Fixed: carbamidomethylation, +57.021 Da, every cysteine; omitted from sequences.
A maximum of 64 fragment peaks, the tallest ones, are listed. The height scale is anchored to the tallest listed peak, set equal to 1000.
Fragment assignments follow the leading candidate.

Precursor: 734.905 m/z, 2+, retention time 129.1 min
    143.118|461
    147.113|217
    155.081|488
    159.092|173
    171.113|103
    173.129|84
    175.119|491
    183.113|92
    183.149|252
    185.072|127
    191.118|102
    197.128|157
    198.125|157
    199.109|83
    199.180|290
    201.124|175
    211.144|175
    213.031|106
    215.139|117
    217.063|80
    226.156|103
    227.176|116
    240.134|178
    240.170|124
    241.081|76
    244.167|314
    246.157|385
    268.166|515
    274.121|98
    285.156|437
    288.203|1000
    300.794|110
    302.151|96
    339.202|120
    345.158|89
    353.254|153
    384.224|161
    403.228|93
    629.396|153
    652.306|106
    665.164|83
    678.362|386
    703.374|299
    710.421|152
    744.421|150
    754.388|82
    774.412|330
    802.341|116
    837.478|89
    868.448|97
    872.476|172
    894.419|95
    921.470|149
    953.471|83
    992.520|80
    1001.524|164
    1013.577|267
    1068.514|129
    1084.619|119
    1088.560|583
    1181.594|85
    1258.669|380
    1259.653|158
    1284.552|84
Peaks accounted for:
ion	m/z
y1 +R	175.119
y2 +L	288.203
y3 +D	403.228
y5 +LL	629.396
y6 +D	744.421
y7 +Q	872.476
y8 +E	1001.524
y9 +S	1088.560
y11 +GL	1258.669
y12++ +P	678.362
b2 +LP	211.144
b3 +G	268.166
b11	1181.594
a2	183.149
a3	240.170
Assignment: LPGLSEQDLLDLR, confident, 99%
PTMs: none; Elemental formula: C64H109N17O22; Theoretical neutral mass: 1467.7933 Da; Explained intensity: 37%; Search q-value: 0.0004; Neutral mass: 1467.795 Da; Termini: one end was not made by the enzyme; Residues the ladder does not order: none

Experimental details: The sample material stems from Rattus norvegicus. Sample details: strain: Sprague-Dawley; material: liver; treatment: none (standard diet alone); dose: 0 mg/kg body weight; medium: standard diet; time: 12 weeks. The protease here was trypsin. MS/MS on Q Exactive, fragmentation by HCD.